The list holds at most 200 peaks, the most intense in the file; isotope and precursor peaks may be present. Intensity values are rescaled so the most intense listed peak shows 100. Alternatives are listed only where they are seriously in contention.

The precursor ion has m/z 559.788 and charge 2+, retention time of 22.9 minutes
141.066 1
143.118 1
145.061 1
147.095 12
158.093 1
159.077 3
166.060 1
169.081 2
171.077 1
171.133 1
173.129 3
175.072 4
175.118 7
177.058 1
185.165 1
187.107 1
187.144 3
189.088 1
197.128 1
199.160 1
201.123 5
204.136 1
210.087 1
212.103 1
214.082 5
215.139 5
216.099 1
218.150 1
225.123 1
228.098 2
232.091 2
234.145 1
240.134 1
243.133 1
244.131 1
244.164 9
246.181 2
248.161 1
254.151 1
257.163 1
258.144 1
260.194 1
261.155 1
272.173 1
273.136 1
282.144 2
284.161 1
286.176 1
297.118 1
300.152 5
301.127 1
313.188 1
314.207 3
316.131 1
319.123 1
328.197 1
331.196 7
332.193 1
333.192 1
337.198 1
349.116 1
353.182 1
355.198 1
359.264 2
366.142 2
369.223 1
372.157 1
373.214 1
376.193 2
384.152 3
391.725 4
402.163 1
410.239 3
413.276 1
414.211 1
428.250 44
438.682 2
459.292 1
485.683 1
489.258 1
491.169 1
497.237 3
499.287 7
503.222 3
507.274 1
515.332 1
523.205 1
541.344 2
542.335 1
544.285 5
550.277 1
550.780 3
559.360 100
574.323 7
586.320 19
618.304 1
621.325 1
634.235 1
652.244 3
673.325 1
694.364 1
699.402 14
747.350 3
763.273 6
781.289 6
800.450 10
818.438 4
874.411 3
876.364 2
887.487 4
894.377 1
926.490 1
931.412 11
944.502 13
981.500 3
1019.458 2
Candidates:
1) SSGSTLSAPPSK (prob. 99%)
Calculated mass: 1117.5615 Da
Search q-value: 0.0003
Stretches of unproven order: S11-K12
Annotation:
int(SA-18)	141.066
int(SG)	145.061
int(SA)	159.077
int(ST-18)	171.077
int(LS-28)	173.129
b2	175.072
int(TL-28)	187.144
int(ST)	189.088
int(TL-18)	197.128
int(LS)	201.123
b3-18	214.082
int(TL)	215.139
b3	232.091
y2	234.145
int(PPS)	282.144
y3-18	313.188
b4	319.123
y3	331.196
int(SAPP)	353.182
y8-18(2+)	391.725
b5-18	402.163
y4-18	410.239
y4	428.250
y5	499.287
y11-18(2+)	507.274
precursor-18(2+)	550.780
y6	586.320
b8-18	673.325
y7	699.402
y8	800.450
y9	887.487
y10-18	926.490
y10	944.502

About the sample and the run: The sample comes from Arabidopsis thaliana. Digest: trypsin.